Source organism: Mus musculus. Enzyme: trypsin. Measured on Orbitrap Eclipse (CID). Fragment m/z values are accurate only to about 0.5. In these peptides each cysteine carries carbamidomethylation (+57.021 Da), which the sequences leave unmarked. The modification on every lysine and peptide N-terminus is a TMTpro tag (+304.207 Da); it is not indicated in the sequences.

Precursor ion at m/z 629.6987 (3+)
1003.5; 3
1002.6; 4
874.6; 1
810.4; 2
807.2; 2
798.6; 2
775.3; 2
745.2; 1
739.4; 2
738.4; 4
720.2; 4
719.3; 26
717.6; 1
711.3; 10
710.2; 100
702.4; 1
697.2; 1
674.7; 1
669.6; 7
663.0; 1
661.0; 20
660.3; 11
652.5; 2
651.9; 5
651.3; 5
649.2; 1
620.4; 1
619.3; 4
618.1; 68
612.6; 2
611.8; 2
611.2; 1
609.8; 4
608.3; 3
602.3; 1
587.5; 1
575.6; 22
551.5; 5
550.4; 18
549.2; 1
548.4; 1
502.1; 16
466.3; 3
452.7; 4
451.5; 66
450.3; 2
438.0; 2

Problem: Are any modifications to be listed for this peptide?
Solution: No reportable modification.

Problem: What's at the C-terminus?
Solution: It is lysine (K).

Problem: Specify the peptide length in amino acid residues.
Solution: It has 12 residues.

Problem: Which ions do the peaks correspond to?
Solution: y(1) +K (451.5) | y(2) +V (550.4) | y(3) +T (651.3) | y(4) +S (738.4) | b(6)^2 (466.3) | b(7) +A (1002.6) | b(7)^2 (502.1) | b(8)^2 +F (575.6) | b(11)^2 +STV (719.3) | b(11)-18^2 (710.2) | b(3) or b(10)-18^2 (660.3) | y(2) isotope (551.5) | y(4) isotope (739.4)

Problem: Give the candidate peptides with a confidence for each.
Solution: NIQDVGAFSTVK, 0.99

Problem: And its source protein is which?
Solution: Rhodopsin kinase GRK1 (Grk1, Q9WVL4), residues 483 to 494.